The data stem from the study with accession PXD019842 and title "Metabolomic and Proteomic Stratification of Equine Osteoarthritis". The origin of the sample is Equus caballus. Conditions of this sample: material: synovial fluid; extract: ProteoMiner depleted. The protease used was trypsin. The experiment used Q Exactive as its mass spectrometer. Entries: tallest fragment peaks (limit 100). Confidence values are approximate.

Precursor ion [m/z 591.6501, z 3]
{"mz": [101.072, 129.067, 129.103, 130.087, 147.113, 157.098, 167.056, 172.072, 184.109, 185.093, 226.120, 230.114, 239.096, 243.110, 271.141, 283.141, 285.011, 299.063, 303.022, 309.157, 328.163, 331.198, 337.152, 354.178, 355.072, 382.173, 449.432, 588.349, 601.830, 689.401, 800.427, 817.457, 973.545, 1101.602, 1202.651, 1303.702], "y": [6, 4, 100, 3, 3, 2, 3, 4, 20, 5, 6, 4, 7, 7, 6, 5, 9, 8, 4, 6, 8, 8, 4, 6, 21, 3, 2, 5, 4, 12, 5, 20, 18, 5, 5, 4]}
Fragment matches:
m/z 129.103: a1
m/z 817.457: y7
m/z 973.545: y9
m/z 689.401: y6
m/z 331.198: y3
m/z 328.163: b3
m/z 243.110: NGA internal
m/z 101.072: immonium Q
m/z 271.141: b2
m/z 1202.651: y11
m/z 1101.602: y10
m/z 800.427: y7-NH3
m/z 185.093: PS internal
m/z 588.349: y5
m/z 601.830: y11++
m/z 230.114: TQ internal
m/z 172.072: NG internal
m/z 1303.702: y12
m/z 129.067: GA internal
m/z 130.087: y1-NH3
m/z 147.113: y1
m/z 382.173: b4-NH3
m/z 157.098: b1
Rank 1: [+57.0215]-VNGAATTQGVQTTRPSK (prob. 70%)
Precursor neutral mass: 1771.928 Da